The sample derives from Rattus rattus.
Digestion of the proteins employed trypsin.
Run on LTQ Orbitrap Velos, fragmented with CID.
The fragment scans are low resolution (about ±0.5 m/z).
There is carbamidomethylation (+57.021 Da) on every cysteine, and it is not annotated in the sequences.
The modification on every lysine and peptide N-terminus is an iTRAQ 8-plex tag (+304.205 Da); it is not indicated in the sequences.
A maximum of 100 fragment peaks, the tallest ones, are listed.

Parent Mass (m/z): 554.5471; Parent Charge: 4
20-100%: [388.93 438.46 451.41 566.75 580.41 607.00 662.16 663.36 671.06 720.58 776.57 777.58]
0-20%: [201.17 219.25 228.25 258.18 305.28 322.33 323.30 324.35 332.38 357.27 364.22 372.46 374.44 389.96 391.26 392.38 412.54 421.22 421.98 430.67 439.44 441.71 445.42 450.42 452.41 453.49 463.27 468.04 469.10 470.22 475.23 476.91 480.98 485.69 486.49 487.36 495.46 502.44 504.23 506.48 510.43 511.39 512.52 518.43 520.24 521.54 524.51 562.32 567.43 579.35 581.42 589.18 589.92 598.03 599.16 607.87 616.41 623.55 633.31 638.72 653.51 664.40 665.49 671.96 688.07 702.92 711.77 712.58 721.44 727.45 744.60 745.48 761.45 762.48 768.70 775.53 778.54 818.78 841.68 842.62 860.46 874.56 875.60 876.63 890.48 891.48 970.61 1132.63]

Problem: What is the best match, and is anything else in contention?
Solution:
- SAAEIVQEIENM(+15.99)EK	almost certain

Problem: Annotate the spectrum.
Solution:
b(5)²⁺	388.93
y(4)²⁺	421.22
b(6)²⁺	438.46
y(1)	451.41
y(1) isotope	452.41
b(2)	463.27
b(7)²⁺	502.44
b(8)²⁺	566.75
y(2)	580.41
y(2) isotope	581.42
y(7)-H2O²⁺	598.03
y(7)²⁺	607.00
b(9)²⁺	623.55
b(4)	663.36
b(4) isotope	664.40
y(8)²⁺	671.06
b(10)²⁺	688.07
y(9)²⁺	720.58
y(3)	727.45
b(5)	776.57
b(5) isotope	777.58
b(12)²⁺	818.78
b(6)	875.60
b(6) isotope	876.63
y(5)	970.61
b(8)	1132.63

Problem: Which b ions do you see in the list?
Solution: b2, b4, b5, b6, b7, b8, b9, b10 and b12.

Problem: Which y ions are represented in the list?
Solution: y1, y2, y3, y4, y5, y7, y8 and y9.

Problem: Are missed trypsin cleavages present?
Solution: Count: 0.